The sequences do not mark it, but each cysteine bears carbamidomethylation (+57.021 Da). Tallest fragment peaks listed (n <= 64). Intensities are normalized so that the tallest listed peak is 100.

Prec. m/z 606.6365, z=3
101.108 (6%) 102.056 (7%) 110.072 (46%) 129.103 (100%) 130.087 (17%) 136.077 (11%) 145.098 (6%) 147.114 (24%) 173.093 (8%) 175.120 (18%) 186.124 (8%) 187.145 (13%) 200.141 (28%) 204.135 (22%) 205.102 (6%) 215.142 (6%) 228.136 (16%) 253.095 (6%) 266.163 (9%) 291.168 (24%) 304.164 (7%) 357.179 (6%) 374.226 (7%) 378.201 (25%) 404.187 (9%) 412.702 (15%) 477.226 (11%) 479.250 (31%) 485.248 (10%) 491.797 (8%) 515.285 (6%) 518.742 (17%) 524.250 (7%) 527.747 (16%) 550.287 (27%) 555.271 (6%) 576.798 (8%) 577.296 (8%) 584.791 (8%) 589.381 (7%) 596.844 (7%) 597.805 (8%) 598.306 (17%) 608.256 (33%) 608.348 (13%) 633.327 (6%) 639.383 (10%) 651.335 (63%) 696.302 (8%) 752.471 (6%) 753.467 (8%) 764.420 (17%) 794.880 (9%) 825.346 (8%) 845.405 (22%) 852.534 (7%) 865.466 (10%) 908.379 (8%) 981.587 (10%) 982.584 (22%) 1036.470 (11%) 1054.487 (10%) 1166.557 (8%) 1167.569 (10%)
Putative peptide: KTGLDHGDETITATSSGK (almost certain)
Modified residues: none
Precursor error: +4.1 ppm
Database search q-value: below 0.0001
From protein: Emp24p (EMP24, Q59V63)
Protein positions: 75-92
Identified fragments: 101.108 a1; 102.056 imm E; 110.072 imm H; 129.103 y1-H2O; 130.087 y1-NH3; 145.098 int. TA-CO; 147.114 y1; 173.093 int. TA; 186.124 y2-H2O; 187.145 int. TI-CO; 204.135 y2; 215.142 int. TI; 253.095 int. DH; 291.168 y3; 378.201 y4; 404.187 b8-NH3++; 412.702 b8++; 477.226 b9++; 479.250 y5; 515.285 b5; 518.742 b10-H2O++; 527.747 b10++; 550.287 y6; 555.271 y11++; 633.327 y7-H2O; 651.335 y7; 764.420 y8; 794.880 y16++; 845.405 y17++; 865.466 y9; 1036.470 b10-H2O; 1054.487 b10; 1166.557 y12; 1167.569 b11

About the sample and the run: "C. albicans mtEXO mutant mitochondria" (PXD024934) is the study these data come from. organism=Candida albicans. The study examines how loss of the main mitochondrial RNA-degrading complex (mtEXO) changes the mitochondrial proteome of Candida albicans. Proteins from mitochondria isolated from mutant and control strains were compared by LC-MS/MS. Sample conditions: material: isolated mitochondria; extract: FASP trypsin digest. Proteolysis was carried out with trypsin. Run on LTQ Orbitrap Elite, fragmented with HCD.